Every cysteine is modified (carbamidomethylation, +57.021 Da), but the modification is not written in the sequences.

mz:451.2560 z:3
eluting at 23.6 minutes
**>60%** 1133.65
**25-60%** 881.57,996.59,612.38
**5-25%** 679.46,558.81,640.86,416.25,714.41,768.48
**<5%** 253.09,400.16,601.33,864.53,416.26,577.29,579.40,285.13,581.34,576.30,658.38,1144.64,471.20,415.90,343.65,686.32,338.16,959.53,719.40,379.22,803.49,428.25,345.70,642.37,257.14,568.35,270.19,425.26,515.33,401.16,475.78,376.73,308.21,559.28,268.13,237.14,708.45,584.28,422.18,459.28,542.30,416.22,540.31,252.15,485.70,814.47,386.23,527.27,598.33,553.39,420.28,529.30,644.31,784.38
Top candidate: AFHDIRPVIQR
Assignment confidence: high
Formula: C61H98N20O15
Precursor error: -4.3 ppm
Share of listed intensity explained: 70%
Bond coverage: 8 of 10
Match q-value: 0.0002
Source protein: Diaminopimelate decarboxylase (lysA, A0A0H3C9G7)
Position in protein: 323-333
Peak labels:
253.09  int. HD
338.16  b3-H2O
400.16  int. FHD
416.26  y3
471.20  b4
515.33  y4
558.81  y9-NH3 2+
584.28  b5
612.38  y5
640.86  y10 2+
768.48  y6
864.53  y7-NH3
881.57  y7
996.59  y8
1133.65  y9

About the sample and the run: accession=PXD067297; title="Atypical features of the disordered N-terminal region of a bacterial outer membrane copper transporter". Biological source: Caulobacter vibrioides NA1000. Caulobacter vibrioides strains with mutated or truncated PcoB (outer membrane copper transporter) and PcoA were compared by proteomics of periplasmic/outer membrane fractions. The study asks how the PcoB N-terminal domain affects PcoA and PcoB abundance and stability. Experimental condition: strain: NA1000; medium: PYE. Protein cleavage by trypsin. The mass spectrometer was timsTOF Pro.